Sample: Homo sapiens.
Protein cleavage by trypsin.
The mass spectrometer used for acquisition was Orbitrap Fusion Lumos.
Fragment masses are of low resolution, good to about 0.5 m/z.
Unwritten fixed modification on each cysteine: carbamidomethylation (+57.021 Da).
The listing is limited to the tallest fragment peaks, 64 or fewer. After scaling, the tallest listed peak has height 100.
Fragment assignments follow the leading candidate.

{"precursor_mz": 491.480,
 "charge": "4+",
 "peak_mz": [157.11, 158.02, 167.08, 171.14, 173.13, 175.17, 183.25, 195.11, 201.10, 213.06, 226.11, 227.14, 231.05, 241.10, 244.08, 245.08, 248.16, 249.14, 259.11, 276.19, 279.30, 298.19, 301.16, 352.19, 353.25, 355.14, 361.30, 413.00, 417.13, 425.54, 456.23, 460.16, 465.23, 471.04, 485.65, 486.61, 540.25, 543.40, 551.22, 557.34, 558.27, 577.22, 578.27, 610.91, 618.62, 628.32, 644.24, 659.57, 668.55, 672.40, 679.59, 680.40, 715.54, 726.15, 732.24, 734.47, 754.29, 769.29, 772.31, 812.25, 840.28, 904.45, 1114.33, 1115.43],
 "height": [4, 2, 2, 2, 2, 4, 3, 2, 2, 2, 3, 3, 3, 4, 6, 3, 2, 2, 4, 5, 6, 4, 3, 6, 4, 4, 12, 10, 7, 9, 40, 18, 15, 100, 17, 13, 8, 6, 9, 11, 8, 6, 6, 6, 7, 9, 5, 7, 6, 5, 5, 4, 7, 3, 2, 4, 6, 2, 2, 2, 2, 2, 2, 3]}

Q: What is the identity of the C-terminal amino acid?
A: It is arginine (R).

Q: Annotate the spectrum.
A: y1 +R (175.17); y2 +T (276.19); y4 +PS (460.16); y6 +AP (628.32); b2 +CH (298.19); b7^2+ (425.54); b9^2+ +HN (551.22); y1-H2O (157.11); y2-NH3 (259.11); y5-NH3 (540.25); a4 (456.23); b8-NH3^2+ or b8-H2O^2+ (485.65); y5 or y10^2+ (557.34)

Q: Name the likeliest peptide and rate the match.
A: CHVSTHQHNYAAPPSTR (0.99)